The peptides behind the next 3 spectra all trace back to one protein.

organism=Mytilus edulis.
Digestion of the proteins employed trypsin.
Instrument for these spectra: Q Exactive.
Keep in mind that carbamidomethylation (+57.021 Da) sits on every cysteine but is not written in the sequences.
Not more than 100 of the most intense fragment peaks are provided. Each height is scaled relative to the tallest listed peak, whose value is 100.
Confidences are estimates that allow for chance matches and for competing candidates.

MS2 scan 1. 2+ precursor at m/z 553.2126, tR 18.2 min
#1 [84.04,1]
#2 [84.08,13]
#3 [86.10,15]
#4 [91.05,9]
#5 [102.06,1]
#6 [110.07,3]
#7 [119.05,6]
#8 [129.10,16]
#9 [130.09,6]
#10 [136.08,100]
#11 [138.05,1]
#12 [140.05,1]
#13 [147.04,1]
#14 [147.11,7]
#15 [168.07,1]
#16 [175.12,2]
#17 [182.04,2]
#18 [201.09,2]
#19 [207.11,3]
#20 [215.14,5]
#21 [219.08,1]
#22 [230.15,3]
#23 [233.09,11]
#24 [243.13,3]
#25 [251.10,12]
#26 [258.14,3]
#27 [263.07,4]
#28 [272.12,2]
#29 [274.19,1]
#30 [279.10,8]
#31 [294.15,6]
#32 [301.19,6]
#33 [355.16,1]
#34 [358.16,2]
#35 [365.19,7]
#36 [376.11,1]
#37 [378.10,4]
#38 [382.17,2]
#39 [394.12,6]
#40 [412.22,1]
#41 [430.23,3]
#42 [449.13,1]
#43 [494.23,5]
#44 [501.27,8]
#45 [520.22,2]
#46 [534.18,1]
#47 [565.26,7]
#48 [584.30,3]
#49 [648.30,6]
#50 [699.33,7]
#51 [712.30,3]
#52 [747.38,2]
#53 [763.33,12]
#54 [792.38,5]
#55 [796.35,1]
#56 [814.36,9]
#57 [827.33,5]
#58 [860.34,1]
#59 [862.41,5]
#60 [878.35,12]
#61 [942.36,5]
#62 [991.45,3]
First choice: YDDM[Oxidation]AEAM[Oxidation]K 0.99
Fragment annotation: 84.04 [immonium E-H2O]; 84.08 [immonium K-NH3]; 102.06 [immonium E]; 129.10 [y1-H2O+]; 130.09 [y1-NH3+]; 136.08 [immonium Y]; 147.11 [y1+]; 201.09 [internal AE]; 219.08 [internal M[Oxidation]A]; 230.15 [y2-CH4SO+]; 251.10 [a2+]; 263.07 [internal DM[Oxidation]]; 272.12 [internal AEA]; 279.10 [b2+]; 294.15 [y2+]; 301.19 [y3-CH4SO+]; 365.19 [y3+]; 376.11 [b3-H2O+]; 378.10 [internal DDM[Oxidation]]; 394.12 [b3+]; 430.23 [y4-CH4SO+]; 449.13 [internal DDM[Oxidation]A]; 494.23 [y4+]; 501.27 [y5-CH4SO+]; 565.26 [y5+]; 648.30 [y6-CH4SO+]; 712.30 [y6+]; 763.33 [y7-CH4SO+]; 827.33 [y7+]; 878.35 [y8-CH4SO+]; 942.36 [y8+]

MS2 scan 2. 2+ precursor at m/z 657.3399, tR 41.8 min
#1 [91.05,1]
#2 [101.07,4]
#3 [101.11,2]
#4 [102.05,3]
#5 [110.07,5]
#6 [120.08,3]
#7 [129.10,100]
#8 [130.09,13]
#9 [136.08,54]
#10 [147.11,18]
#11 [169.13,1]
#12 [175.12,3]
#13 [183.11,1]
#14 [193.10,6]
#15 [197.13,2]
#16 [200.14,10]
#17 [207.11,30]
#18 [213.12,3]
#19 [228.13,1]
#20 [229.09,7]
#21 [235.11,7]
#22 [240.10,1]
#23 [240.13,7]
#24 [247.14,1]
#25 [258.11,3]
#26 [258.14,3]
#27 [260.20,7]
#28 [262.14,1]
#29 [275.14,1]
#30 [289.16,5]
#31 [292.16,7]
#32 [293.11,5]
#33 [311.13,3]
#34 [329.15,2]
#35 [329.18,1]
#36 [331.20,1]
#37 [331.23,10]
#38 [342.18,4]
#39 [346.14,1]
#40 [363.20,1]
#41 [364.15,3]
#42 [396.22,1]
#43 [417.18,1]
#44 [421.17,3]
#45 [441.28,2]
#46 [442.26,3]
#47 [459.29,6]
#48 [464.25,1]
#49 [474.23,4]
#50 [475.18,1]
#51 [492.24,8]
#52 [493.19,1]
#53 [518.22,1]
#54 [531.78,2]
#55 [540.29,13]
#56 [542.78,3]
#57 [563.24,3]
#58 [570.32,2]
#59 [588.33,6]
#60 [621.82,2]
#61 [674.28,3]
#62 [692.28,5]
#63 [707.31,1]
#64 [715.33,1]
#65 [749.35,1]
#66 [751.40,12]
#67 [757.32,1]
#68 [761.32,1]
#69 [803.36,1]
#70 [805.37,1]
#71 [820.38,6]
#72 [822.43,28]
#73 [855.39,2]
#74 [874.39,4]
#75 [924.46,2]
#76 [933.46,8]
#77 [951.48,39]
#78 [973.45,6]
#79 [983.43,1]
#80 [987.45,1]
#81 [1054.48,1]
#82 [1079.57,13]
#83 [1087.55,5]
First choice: AYKEAYEQALK 0.99
Fragment annotation: 101.07 [immonium Q]; 101.11 [immonium K]; 102.05 [immonium E]; 129.10 [y1-H2O+]; 130.09 [y1-NH3+]; 136.08 [immonium Y]; 147.11 [y1+]; 207.11 [a2+]; 235.11 [b2+]; 240.10 [internal EQ-H2O]; 240.13 [internal KE-H2O]; 258.11 [internal EQ]; 258.14 [internal KE]; 260.20 [y2+]; 292.16 [internal YK]; 293.11 [internal YE]; 311.13 [internal EQA-H2O]; 329.15 [internal EQA]; 329.18 [internal KEA]; 331.23 [y3+]; 346.14 [internal EAY-H2O]; 363.20 [b3+]; 364.15 [internal EAY]; 421.17 [internal YEQ]; 441.28 [y4-H2O+]; 442.26 [y4-NH3+]; 459.29 [y4+]; 464.25 [a4+]; 474.23 [b4-H2O+]; 492.24 [b4+]; 493.19 [internal EAYE]; 531.78 [y9-NH3++]; 540.29 [y9++]; 570.32 [y5-H2O+]; 588.33 [y5+]; 621.82 [y10++]; 751.40 [y6+]; 822.43 [y7+]; 855.39 [b7+]; 933.46 [y8-H2O+]; 951.48 [y8+]; 983.43 [b8+]; 1054.48 [b9+]; 1079.57 [y9+]

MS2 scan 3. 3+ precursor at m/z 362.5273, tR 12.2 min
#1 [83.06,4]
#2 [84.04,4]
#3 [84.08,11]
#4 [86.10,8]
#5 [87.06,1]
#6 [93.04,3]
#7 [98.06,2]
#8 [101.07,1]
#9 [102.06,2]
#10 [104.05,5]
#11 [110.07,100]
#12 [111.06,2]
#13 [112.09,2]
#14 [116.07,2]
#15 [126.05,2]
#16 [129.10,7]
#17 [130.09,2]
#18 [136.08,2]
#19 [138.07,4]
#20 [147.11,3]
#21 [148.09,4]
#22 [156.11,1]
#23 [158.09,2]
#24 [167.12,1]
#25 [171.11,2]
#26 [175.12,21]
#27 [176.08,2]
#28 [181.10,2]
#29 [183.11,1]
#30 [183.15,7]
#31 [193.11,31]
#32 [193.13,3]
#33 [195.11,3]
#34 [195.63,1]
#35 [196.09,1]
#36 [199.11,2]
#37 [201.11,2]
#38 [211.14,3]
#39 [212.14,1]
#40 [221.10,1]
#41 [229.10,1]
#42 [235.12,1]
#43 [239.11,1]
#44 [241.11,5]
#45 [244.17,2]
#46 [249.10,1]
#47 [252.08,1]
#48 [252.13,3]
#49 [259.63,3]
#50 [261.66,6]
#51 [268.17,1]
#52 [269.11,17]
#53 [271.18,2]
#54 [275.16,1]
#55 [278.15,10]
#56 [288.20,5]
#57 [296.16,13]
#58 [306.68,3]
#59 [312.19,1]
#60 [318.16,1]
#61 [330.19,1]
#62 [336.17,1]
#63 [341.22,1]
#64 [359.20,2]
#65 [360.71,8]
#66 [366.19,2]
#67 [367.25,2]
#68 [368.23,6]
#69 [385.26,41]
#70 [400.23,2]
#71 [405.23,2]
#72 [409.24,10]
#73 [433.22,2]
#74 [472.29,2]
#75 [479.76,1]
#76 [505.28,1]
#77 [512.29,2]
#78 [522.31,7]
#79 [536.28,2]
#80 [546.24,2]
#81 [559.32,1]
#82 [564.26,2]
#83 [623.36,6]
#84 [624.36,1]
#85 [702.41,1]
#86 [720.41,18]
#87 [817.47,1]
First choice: HMPPTHPIR 0.99
Fragment annotation: 86.10 [immonium L/I]; 104.05 [immonium M]; 110.07 [immonium H]; 112.09 [immonium R-NH3]; 158.09 [y1-NH3+]; 167.12 [internal PP-CO]; 171.11 [internal PT-CO]; 175.12 [y1+]; 181.10 [internal PT-H2O]; 183.15 [internal PI-CO]; 193.13 [y3++]; 195.11 [internal PP]; 199.11 [internal PT]; 201.11 [internal MP-CO]; 211.14 [internal PI]; 221.10 [internal TH-H2O]; 229.10 [internal MP]; 235.12 [internal HP]; 239.11 [internal TH]; 241.11 [a2+]; 261.66 [y4++]; 269.11 [b2+]; 271.18 [y2-NH3+]; 278.15 [internal PPT-H2O]; 288.20 [y2+]; 296.16 [internal PPT]; 312.19 [y5++]; 318.16 [internal PTH-H2O]; 336.17 [internal PTH]; 360.71 [y6++]; 367.25 [y3-H2O+]; 368.23 [y3-NH3+]; 385.26 [y3+]; 400.23 [y7-H2O++]; 409.24 [y7++]; 433.22 [internal PPTH]; 522.31 [y4+]; 564.26 [b5+]; 623.36 [y5+]; 702.41 [y6-H2O+]; 720.41 [y6+]; 817.47 [y7+]

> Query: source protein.
YWHAB_Q_Z (MEDL_691, A0A8S3PR18).

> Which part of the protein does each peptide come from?
YDDMAEAMK (26-34), AYKEAYEQALK (163-173), HMPPTHPIR (174-182).

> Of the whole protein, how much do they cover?
They cover 29 of 260 residues (11%).